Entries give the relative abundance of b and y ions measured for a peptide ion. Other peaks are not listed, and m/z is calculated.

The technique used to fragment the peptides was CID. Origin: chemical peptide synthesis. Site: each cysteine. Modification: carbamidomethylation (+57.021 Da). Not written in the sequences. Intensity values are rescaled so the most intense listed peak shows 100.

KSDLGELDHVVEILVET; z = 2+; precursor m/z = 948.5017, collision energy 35
<pre>
461.261 [4] = y4+,
574.345 [2] = y5+,
597.312 [2] = b11++,
630.309 [4] = b6+,
661.833 [17] = b12++,
703.387 [4] = y6+,
718.375 [42] = b13++,
726.883 [2] = y13++,
743.393 [4] = b7+,
774.917 [73] = b14++,
783.425 [4] = y14++,
802.456 [4] = y7+,
824.451 [100] = b15++,
840.938 [4] = y15++,
858.420 [8] = b8+,
888.973 [81] = b16++,
995.479 [6] = b9+,
1038.583 [4] = y9+,
1094.548 [13] = b10+,
1193.616 [17] = b11+,
1322.659 [12] = b12+,
1435.743 [23] = b13+,
1548.827 [10] = b14+,
1565.842 [2] = y14+,
1647.895 [2] = b15+
</pre>

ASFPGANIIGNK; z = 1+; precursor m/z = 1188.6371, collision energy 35
<pre>
431.261 [9] = y4+,
531.256 [1] = b6+,
544.345 [6] = y5+,
645.299 [2] = b7+,
658.388 [11] = y6+,
729.425 [4] = y7+,
758.383 [10] = b8+,
786.447 [4] = y8+,
871.467 [8] = b9+,
883.500 [100] = y9+,
928.489 [3] = b10+,
1030.568 [28] = y10+,
1042.532 [5] = b11+,
1117.600 [3] = y11+
</pre>

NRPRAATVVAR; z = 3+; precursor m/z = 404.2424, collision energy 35
<pre>
173.116 [5] = y3++,
175.119 [23] = y1+,
222.650 [4] = y4++,
246.156 [9] = y2+,
262.656 [25] = b4++,
271.151 [11] = b2+,
298.175 [7] = b5++,
308.692 [5] = y6++,
333.693 [7] = b6++,
344.211 [4] = y7++,
345.224 [43] = y3+,
368.204 [7] = b3+,
384.217 [27] = b7++,
422.262 [9] = y8++,
433.751 [23] = b8++,
444.293 [27] = y4+,
470.788 [100] = y9++,
483.286 [46] = b9++,
518.804 [95] = b10++,
545.341 [32] = y5+,
548.839 [29] = y10++,
616.378 [7] = y6+,
687.415 [11] = y7+
</pre>

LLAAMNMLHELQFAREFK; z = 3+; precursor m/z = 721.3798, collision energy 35
<pre>
227.175 [3] = b2+,
294.181 [2] = y2+,
298.213 [2] = b3+,
650.362 [1] = y5+,
652.841 [2] = y10++,
683.354 [7] = b12++,
709.383 [3] = y11++,
774.903 [2] = y12++,
831.925 [10] = y13++,
897.445 [16] = y14++,
932.964 [22] = y15++,
934.979 [9] = b16++,
968.482 [100] = y16++,
1008.513 [2] = b17++,
1025.024 [6] = y17++
</pre>

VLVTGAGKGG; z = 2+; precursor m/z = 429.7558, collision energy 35
<pre>
133.061 [2] = y2+,
213.160 [66] = b2+,
261.156 [6] = y3+,
312.228 [27] = b3+,
318.177 [12] = y4+,
323.680 [12] = y8++,
363.729 [4] = b8++,
380.222 [2] = y9++,
389.214 [9] = y5+,
392.240 [11] = b9++,
413.276 [23] = b4+,
446.236 [39] = y6+,
470.297 [8] = b5+,
541.334 [9] = b6+,
547.283 [76] = y7+,
598.356 [2] = b7+,
646.352 [100] = y8+,
726.451 [10] = b8+,
759.436 [3] = y9+
</pre>

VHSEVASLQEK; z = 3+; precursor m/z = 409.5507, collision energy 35
<pre>
147.113 [5] = y1+,
227.108 [3] = b4++,
237.135 [15] = b2+,
259.153 [5] = y4++,
276.155 [17] = y2+,
302.669 [53] = y5++,
312.161 [100] = b6++,
324.167 [3] = b3+,
338.187 [45] = y6++,
355.677 [15] = b7++,
387.721 [32] = y7++,
412.219 [1] = b8++,
453.209 [33] = b4+,
476.248 [9] = b9++,
517.298 [25] = y4+,
540.770 [8] = b10++,
552.278 [56] = b5+,
564.288 [3] = y10++,
604.330 [92] = y5+,
623.315 [29] = b6+,
675.367 [17] = y6+,
710.347 [4] = b7+
</pre>

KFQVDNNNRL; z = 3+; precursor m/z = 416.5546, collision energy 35
<pre>
258.648 [17] = y4++,
288.203 [17] = y2+,
309.666 [33] = b5++,
315.670 [42] = y5++,
366.687 [25] = b6++,
373.183 [50] = y6++,
402.246 [67] = y3+,
422.717 [8] = y7++,
423.709 [25] = b7++,
480.730 [8] = b8++,
503.298 [33] = b4+,
516.289 [100] = y4+,
558.781 [75] = b9++,
560.281 [17] = y9++,
618.325 [25] = b5+,
630.332 [25] = y5+
</pre>

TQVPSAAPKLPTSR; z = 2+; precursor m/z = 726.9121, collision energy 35
<pre>
230.114 [8] = b2+,
329.182 [7] = b3+,
460.251 [11] = y4+,
470.782 [2] = y9++,
514.298 [1] = y10++,
562.825 [100] = y11++,
573.336 [4] = y5+,
584.304 [2] = b6+,
612.359 [24] = y12++,
655.341 [6] = b7+,
701.430 [1] = y6+,
798.483 [26] = y7+,
869.520 [8] = y8+,
940.557 [2] = y9+,
993.573 [6] = b10+,
1027.589 [2] = y10+,
1124.642 [41] = y11+,
1223.711 [3] = y12+
</pre>

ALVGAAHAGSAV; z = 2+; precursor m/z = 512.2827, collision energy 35
<pre>
185.128 [24] = b2+,
189.123 [5] = y2+,
276.155 [3] = y3+,
284.197 [19] = b3+,
333.177 [2] = y4+,
341.218 [5] = b4+,
342.177 [2] = y8++,
370.688 [2] = y9++,
404.214 [13] = y5+,
412.255 [21] = b5+,
418.225 [10] = b10++,
420.222 [89] = y10++,
453.743 [46] = b11++,
476.764 [5] = y11++,
483.293 [8] = b6+,
541.273 [9] = y6+,
612.310 [32] = y7+,
620.352 [7] = b7+,
683.347 [16] = y8+,
691.389 [5] = b8+,
740.369 [100] = y9+,
748.410 [9] = b9+,
835.442 [17] = b10+,
839.437 [58] = y10+,
906.479 [27] = b11+
</pre>